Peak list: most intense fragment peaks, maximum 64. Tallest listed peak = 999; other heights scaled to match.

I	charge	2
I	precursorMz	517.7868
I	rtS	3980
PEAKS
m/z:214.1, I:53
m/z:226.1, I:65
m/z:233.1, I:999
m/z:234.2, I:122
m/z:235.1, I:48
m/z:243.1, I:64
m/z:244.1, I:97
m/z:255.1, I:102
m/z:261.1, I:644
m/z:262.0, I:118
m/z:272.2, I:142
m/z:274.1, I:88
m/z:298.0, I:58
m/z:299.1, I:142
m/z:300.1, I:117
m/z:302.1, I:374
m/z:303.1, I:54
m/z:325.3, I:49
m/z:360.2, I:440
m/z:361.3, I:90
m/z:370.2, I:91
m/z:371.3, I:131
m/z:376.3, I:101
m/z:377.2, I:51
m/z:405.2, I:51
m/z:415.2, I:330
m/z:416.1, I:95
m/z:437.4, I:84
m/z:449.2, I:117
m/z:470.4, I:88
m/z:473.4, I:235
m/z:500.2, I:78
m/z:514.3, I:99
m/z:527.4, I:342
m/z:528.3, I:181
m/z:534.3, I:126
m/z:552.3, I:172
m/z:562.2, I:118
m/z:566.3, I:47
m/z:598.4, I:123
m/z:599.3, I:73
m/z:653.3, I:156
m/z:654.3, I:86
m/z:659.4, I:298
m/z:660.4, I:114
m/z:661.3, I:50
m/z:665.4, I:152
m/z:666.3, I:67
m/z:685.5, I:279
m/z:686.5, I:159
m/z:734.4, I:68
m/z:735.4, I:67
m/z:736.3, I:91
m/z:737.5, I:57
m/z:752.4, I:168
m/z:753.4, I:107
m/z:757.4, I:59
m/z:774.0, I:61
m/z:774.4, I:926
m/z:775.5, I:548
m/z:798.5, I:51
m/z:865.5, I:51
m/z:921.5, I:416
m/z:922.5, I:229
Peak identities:
y3: 360.2
y4: 473.4
y5: 659.4
y6: 774.4
y7: 921.5
b3: 376.3
b4: 562.2
a2: 233.1
a4: 534.3
y2-NH3 or b2-NH3: 244.1
y2 or b2: 261.1
y3 13C: 361.3
y5 13C: 660.4
y6 13C: 775.5
y7 13C: 922.5
Peptide: LFDWIVNK
Confidence in the match: very strong, 98%
Also possible: -
Modifications: none | Mass error: -0.6 ppm | Intensity explained: 50% | Cleavages seen: 5 of 7 | Measured neutral mass: 1033.559 Da

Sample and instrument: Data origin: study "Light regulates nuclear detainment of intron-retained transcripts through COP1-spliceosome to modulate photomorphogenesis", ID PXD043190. The specimen is from Arabidopsis thaliana. Recorded for this sample: genotype: DCS6 overexpression (YFP tag); treatment: immunoprecipitation bait DCS6 (YFP tag). Digest: trypsin. The peptide ions were fragmented by HCD; the mass spectrometer was Orbitrap Fusion. Expect fragment mass errors of up to 0.5 m/z.